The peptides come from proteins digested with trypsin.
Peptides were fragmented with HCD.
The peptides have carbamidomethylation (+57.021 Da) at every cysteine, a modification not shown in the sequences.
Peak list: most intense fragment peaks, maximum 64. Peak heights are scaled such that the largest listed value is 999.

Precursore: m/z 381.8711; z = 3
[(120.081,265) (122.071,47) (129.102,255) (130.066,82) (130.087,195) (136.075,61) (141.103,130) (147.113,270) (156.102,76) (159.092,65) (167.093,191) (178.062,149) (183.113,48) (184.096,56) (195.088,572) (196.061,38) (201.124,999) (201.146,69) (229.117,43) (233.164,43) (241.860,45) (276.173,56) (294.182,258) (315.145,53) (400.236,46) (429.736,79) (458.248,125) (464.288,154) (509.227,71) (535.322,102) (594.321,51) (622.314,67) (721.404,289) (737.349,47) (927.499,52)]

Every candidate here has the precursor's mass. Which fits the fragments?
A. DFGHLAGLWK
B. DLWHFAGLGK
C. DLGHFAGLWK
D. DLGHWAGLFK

(D)
b and y ions that find a matching peak: 1 for A, 3 for B, 5 for C and 8 for D.

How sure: 0.99
Assignments: y1 (147.113), y2 (294.182), y4 (464.288), y5 (535.322), y6 (721.404), y7^2 (429.736), y8^2 (458.248), b2 (229.117), y1-H2O (129.102), y1-NH3 (130.087), y2-H2O (276.173), a2 (201.124), int GH-CO (167.093), int GH (195.088), int WAG (315.145), F immonium (120.081), W immonium (159.092)